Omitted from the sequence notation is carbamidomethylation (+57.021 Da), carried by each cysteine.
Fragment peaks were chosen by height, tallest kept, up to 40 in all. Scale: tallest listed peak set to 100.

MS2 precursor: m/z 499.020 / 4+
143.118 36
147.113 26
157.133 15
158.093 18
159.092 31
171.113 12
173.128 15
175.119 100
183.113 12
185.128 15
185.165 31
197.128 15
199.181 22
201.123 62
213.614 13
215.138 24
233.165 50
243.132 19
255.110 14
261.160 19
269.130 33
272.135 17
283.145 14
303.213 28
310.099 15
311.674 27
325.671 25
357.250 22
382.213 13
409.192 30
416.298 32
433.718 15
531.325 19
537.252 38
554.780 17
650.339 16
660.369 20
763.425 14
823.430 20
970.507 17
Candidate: DRHQILFLFYEDIKR
Confidence: 99%
Alternative assignments: none
Modified residues: none
Molecular formula: C93H141N25O24
Calculated monoisotopic mass: 1992.0581 Da
Intensity explained: 53%
Backbone bonds with an ion: 12 of 14
Source protein: Sulfotransferase 1C2 (SULT1C2, O00338)
Position in protein: 185-199
Organism: Homo sapiens
Precursor neutral mass: 1992.051 Da
Order taken from the database: D1-R2, F7-L8
Identified fragments:
mz,ion
175.12,y1+
303.21,y2+
416.30,y3+
531.33,y4+
660.37,y5+
823.43,y6+
970.51,y7+
272.14,b2+
409.19,b3+
537.25,b4+
269.13,b4++
650.34,b5+
325.67,b5++
763.43,b6+
382.21,b6++
158.09,y1-NH3+
255.11,b2-NH3+
233.17,int(LF-CO)
261.16,int(LF)

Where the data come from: Species of origin: Homo sapiens. Experimental condition: material: urinary exosomes. The proteins had been digested by trypsin. Fragmentation: HCD.